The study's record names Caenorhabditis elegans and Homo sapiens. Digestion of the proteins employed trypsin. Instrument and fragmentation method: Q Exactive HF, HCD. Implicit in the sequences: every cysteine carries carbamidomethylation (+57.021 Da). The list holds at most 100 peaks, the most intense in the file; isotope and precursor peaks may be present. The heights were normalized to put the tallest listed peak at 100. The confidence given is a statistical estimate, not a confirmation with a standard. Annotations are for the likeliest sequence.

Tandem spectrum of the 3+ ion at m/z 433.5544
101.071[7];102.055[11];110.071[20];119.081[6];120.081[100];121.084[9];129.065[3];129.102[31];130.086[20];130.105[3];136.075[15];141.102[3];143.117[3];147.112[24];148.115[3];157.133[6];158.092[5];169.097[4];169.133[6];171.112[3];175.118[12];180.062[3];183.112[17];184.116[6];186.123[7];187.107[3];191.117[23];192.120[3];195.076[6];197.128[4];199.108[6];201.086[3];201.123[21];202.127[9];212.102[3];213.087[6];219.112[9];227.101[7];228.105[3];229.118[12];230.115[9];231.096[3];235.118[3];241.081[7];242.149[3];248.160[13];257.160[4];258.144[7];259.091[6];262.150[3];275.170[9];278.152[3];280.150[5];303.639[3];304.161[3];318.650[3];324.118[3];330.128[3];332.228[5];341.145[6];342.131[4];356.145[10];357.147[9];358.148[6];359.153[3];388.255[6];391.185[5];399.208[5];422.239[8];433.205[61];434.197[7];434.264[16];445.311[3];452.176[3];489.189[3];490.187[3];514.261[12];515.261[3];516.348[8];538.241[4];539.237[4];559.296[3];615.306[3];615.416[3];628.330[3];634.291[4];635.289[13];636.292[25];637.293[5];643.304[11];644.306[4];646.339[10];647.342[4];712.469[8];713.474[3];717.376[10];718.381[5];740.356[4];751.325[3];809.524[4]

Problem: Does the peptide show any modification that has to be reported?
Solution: No, there is none to report.

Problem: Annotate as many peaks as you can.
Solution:
a1: 102.055
Imm-H: 110.071
Imm-F: 120.081
Imm-F+i: 121.084
y1-18: 129.102
y1-17: 130.086
y1-18+i: 130.105
y1: 147.112
y1+i: 148.115
b3-18^2: 191.117
y2-17: 201.123
y3-18: 257.160
y3-17: 258.144
y3: 275.170
y5^2: 280.150
internal-DEP-18: 324.118
internal-DEP: 342.131
y4: 422.239
b4: 514.261
b4+i: 515.261
y5: 559.296
a5: 615.306
b5: 643.304
b5+i: 644.306
b6: 740.356

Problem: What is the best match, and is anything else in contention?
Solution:
* ERLDEPHFGAK (confidence 99%)